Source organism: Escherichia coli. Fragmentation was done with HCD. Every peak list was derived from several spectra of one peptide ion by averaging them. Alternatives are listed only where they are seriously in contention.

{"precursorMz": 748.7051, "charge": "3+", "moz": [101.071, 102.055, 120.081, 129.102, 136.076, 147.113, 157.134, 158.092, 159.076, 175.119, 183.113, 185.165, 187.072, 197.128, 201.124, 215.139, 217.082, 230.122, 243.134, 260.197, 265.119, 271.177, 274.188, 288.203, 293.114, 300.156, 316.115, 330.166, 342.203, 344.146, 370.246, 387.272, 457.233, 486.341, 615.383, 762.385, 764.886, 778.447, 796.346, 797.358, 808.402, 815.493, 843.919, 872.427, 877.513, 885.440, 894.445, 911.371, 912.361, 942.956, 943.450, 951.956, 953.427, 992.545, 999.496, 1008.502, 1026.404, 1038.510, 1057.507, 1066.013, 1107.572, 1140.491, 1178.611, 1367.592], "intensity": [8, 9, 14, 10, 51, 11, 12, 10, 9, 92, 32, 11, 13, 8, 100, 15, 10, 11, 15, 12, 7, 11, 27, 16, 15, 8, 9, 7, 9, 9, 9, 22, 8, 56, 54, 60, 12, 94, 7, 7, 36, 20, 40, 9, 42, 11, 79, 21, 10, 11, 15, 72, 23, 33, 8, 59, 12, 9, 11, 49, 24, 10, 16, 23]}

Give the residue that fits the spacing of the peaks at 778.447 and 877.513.
With a residue mass of 99.068, valine (V) matches the gap of 99.066.

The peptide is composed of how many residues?
Peptide length = 20 residues.

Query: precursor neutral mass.
In daltons, 2243.093, from (m/z − 1.00728) × 3.

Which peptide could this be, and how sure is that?
LDLDTASSQLADDVYEVVLR with a sodium ion in place of a proton (+21.982 Da); the site is not settled, probability 99%

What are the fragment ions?
101.071 = immonium Q; 102.055 = immonium E; 136.076 = immonium Y; 158.092 = y1-NH3; 159.076 = int AS; 175.119 = y1; 187.072 = int AD; 201.124 = a2; 265.119 = int YE-CO; 271.177 = y2-NH3; 288.203 = y2; 293.114 = int YE; 300.156 = int LAD; 342.203 = b3; 370.246 = y3-NH3; 387.272 = y3; 486.341 = y4; 615.383 = y5; 778.447 = y6; 877.513 = y7; 942.956 = y17-H2O^2; 943.450 = y17-NH3^2; 951.956 = y17^2; 953.427 = b9; 992.545 = y8; 999.496 = y18-H2O^2; 1008.502 = y18^2; 1057.507 = y19-NH3^2; 1066.013 = y19^2; 1107.572 = y9; 1178.611 = y10; 1367.592 = b13

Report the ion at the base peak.
The identity of the m/z 201.124 peak is a2: the first 2 residues (LD), charge 1+, minus CO.

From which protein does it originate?
Protein-export protein SecB (secB, P0AG86), residues 42 to 61.

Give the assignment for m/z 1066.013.
m/z 1066.013 is due to y19^2, that is, the last 19 residues (DLDTASSQLADDVYEVVLR), charge 2+.